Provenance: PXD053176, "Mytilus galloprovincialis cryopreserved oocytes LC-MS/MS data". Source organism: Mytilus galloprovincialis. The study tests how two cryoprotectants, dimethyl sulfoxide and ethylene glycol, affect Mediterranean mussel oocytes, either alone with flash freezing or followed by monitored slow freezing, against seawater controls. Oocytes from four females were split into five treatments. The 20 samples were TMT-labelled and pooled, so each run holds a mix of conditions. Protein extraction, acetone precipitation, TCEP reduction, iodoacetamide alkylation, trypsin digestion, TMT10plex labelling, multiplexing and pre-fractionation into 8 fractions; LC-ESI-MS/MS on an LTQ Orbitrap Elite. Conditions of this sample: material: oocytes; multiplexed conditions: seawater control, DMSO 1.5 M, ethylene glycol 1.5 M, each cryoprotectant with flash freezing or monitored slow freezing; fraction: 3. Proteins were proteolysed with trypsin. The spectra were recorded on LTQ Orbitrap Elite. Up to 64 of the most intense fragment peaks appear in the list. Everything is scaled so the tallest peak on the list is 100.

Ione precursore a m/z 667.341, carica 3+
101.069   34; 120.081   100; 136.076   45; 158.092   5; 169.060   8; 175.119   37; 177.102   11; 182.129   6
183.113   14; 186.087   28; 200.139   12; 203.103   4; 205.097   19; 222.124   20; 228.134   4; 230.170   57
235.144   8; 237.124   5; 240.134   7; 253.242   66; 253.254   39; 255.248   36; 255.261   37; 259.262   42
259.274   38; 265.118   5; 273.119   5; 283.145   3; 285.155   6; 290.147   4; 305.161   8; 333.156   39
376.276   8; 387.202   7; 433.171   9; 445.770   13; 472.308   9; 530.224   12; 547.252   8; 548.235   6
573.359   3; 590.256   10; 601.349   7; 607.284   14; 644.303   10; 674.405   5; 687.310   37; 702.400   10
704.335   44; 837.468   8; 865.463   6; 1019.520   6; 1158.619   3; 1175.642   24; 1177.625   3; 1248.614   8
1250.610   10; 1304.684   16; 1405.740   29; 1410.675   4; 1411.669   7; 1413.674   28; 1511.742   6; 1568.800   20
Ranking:
- FGQVYTEGGK(+229.16)PPGYDR (near certain)
Modifications: a TMT 6/10/11-plex tag on K10 | Molecular formula: C88[13C]4H135N22[15N]O27 | Monoisotopic mass: 1999.0002 Da | Bonds covered: 10 of 15 | Protein's organism: Mytilus galloprovincialis | Observed mass: 1999.001 Da
Ions assigned: 120.081 [immonium F], 230.170 [intact tag], 136.076 [immonium Y], 704.335 [y6], 333.156 [b3], 175.119 [y1], 687.310 [y6-NH3], 1405.740 [y11], 186.087 [int. GQ], 1175.642 [y9], 1568.800 [y12], 205.097 [b2], 1304.684 [y10], 607.284 [y5], 530.224 [int. PPGYD], 200.139 [int. QV-CO], 177.102 [a2], 590.256 [y5-NH3], 472.308 [int. GGK(+229.16)], 433.171 [int. PGYD], 305.161 [a3], 601.349 [int. EGGK(+229.16)], 285.155 [int. GQV], 237.124 [int. YT-CO], 158.092 [y1-NH3], 265.118 [int. YT], 273.119 [y2-NH3], 290.147 [y2], 228.134 [int. QV], 1158.619 [y9-NH3]